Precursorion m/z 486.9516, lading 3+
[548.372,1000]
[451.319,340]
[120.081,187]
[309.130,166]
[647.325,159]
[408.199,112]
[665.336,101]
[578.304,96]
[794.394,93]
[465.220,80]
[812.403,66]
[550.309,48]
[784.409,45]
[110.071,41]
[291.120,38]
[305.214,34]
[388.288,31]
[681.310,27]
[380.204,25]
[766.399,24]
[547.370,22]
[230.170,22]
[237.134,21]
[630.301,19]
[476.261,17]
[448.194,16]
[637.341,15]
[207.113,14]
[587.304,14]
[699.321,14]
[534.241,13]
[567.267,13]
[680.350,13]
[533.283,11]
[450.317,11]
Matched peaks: 451.319: y1 +K[TMTpro] | 548.372: y2 +P | 309.130: b3 +NGH | 408.199: b4 +V | 465.220: b5 +G | 578.304: b6 +I | 665.336: b7 +S | 812.403: b8 +F | 291.120: b3-H2O | 448.194: b5-NH3 | 647.325: b7-H2O | 794.394: b8-H2O | 380.204: a4 | 550.309: a6 | 637.341: a7 | 784.409: a8 | 237.134: HV internal | 110.071: H immonium | 120.081: F immonium | 305.214: intact tag
Candidate: NGHVGISFVPK[TMTpro] [high]
Calculated mass: 1457.8315 Da; Share of listed intensity explained: 91%; Backbone bonds with an ion: 8 of 10; Protein's organism: Mus musculus; Precursor neutral mass: 1457.833 Da

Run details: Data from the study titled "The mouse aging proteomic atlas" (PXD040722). Sample from Mus musculus. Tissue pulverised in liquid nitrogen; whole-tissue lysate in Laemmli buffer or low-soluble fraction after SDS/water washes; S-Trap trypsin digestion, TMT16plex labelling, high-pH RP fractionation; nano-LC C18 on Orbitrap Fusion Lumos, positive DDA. Sample details: strain: C57BL/6J; genotype: wild type; mixed in run: ages 6, 15, 24 and 30 months. The digest was prepared with trypsin. The instrument used was Orbitrap Fusion Lumos.